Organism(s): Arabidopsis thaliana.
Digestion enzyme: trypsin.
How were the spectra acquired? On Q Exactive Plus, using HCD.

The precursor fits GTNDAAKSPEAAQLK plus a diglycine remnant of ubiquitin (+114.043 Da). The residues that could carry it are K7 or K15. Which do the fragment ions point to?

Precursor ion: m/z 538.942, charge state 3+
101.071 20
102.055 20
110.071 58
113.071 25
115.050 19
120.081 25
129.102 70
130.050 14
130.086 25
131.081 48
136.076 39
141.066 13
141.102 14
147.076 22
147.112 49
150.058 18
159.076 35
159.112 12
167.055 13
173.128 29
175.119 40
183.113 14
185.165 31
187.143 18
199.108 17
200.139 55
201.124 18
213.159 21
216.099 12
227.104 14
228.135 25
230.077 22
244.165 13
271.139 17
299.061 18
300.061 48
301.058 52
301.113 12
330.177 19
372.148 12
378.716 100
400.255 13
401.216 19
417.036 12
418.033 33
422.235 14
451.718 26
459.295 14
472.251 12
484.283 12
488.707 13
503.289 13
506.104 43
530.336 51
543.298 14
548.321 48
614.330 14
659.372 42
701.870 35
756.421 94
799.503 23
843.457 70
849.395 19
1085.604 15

The ions y7^2 at 378.716, y7 at 756.421 and y8 at 843.457 fit K7 and not K15. GTNDAAK[GG]SPEAAQLK, modified at K7.

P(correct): 0.99
Fragment assignments:
Q immonium	101.071
E immonium	102.055
y1-18	129.102
y1-17	130.086
a2	131.081
b2-18	141.066
y1	147.112
b2	159.076
AAQ internal	271.139
NDA internal	301.113
y7^2	378.716
AK[GG]S internal	401.216
y8^2	422.235
y4	459.295
AAK[GG]S internal	472.251
y5	530.336
y9^2	543.298
y11^2	614.330
y6	659.372
y7	756.421
y8	843.457
y9	1085.604